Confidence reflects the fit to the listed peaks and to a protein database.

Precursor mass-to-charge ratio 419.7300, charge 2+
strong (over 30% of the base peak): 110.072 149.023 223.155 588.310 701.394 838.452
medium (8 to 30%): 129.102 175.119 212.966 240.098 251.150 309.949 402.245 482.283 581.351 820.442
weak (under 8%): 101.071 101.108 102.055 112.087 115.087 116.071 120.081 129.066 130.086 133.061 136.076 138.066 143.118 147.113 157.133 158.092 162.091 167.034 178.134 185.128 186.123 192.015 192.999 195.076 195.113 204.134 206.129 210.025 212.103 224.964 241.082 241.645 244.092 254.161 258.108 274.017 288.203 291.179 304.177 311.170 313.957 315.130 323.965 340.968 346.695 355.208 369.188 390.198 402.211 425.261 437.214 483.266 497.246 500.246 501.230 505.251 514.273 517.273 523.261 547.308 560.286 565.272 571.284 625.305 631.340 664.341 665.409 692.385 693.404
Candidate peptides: {"HIADQVR": "confident, 99%"}
Modified residues: none
Chemical formula: C35H59N13O11
Precursor mass error: -0.3 ppm
Explained intensity: 59%
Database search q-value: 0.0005
Observed mass: 837.445 Da
Termini: one end was not made by the enzyme
Residues the ladder does not order: none
Explained peaks:
imm(Q): 101.071
imm(H): 110.072
imm(R-NH3): 112.087
internal-IA-CO: 157.133
y1-NH3+: 158.092
y1+: 175.119
internal-IA: 185.128
a2+: 223.155
internal-DQ: 244.092
b2+: 251.150
b3-H2O+: 304.177
internal-ADQ: 315.130
y3+: 402.245
b4+: 437.214
y4-NH3+: 500.246
y4+: 517.273
b5+: 565.272
y5-NH3+: 571.284
y5+: 588.310
b6+: 664.341
y6+: 701.394
precursor+: 838.452

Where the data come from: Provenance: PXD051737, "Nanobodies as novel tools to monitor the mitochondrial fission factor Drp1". The specimen is from Homo sapiens. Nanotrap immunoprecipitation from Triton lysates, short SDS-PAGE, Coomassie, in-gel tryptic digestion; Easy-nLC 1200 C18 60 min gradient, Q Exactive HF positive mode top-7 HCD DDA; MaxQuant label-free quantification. Experimental condition: strain: U2OS; material: cell lysate pull-down (bound fraction); extract: nanotrap immunoprecipitation. enzyme=trypsin. Spectra from Q Exactive HF. Fragments with a clear isotope pattern were recalculated as singly charged ions.